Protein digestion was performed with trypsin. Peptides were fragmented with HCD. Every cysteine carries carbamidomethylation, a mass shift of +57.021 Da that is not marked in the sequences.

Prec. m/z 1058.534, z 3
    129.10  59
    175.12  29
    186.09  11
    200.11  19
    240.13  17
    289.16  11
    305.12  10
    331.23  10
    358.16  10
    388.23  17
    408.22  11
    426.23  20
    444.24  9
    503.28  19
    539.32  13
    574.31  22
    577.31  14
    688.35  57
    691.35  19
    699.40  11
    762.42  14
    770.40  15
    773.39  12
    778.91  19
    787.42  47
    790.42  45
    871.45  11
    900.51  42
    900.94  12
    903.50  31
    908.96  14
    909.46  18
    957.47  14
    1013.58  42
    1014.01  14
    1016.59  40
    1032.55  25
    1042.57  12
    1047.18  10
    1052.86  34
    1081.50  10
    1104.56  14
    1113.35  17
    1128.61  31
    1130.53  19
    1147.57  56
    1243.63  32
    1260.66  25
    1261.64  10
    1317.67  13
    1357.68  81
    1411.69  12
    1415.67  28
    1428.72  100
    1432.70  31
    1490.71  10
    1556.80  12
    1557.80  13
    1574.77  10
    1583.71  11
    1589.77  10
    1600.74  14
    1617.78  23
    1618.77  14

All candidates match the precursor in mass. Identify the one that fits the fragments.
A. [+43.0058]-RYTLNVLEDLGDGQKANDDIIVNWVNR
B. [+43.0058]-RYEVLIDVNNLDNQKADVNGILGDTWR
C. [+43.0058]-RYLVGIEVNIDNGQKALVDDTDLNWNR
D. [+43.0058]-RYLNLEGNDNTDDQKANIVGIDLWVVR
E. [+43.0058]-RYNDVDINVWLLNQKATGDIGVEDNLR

It's A: [+43.0058]-RYTLNVLEDLGDGQKANDDIIVNWVNR.

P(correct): 0.99
Labelled peaks:
y1	175.12
y2	289.16
y3	388.23
y4	574.31
y5	688.35
y6	787.42
y7	900.51
y8	1013.58
y9	1128.61
y10	1243.63
y11	1357.68
y12	1428.72
y13	1556.80
y13^2	778.91
y15^2	871.45
y17^2	957.47
y18^2	1014.01
b1	200.11
b4	577.31
b5	691.35
b6	790.42
b7	903.50
b8	1032.55
b9	1147.57
b10	1260.66
b11	1317.67
b12	1432.70
b14	1617.78
b16^2	908.96
y6-NH3	770.40
y12-NH3	1411.69
b6-NH3	773.39
b9-NH3	1130.53
b12-NH3	1415.67
b14-NH3	1600.74
a6	762.42
a14	1589.77
precursor-NH3^3	1052.86
int. GQ	186.09
int. LED	358.16
b16^2+i	909.46
y13+i	1557.80